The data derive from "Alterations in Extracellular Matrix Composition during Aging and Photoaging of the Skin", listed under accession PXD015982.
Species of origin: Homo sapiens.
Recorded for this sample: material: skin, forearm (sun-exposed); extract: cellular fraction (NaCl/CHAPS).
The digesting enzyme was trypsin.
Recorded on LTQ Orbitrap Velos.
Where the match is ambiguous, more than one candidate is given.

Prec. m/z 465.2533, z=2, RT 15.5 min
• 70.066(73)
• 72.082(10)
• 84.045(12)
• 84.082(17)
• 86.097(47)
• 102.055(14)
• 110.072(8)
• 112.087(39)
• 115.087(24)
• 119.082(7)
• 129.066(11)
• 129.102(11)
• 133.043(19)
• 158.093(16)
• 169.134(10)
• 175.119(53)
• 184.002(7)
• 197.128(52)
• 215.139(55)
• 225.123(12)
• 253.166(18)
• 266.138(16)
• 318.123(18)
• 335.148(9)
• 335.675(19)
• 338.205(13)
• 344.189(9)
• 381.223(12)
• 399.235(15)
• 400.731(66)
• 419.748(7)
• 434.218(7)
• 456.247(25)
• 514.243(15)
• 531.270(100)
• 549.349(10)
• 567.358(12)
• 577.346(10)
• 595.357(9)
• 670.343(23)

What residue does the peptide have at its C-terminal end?
R = arginine.

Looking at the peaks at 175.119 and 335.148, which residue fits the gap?
The difference is 160.029, which corresponds to cysteine (C) with carbamidomethylation, residue mass 160.031.

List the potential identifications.
EIRPVC[Carbamidomethyl]R
Estimated confidence: 99%

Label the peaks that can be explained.
70.066 -> imm(P) | 72.082 -> imm(V) | 84.045 -> imm(E-H2O) | 86.097 -> imm(L/I) | 102.055 -> a1 | 112.087 -> imm(R-NH3) | 133.043 -> imm(C(cam)) | 158.093 -> y1-NH3 | 169.134 -> internal-PV-CO | 175.119 -> y1 | 197.128 -> internal-PV | 215.139 -> a2 | 225.123 -> b2-H2O | 266.138 -> y4 2+ | 318.123 -> y2-NH3 | 335.148 -> y2 | 335.675 -> y5-NH3 2+ | 344.189 -> y5 2+ | 381.223 -> b3-H2O | 399.235 -> b3 | 400.731 -> y6 2+ | 434.218 -> y3 | 456.247 -> prec-H2O 2+ | 514.243 -> y4-NH3 | 531.270 -> y4 | 567.358 -> a5 | 577.346 -> b5-H2O | 595.357 -> b5 | 670.343 -> y5-NH3

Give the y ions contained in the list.
y1, y2, y3, y4, y5 and y6.

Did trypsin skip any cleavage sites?
No site was missed.

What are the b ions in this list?
b3 and b5.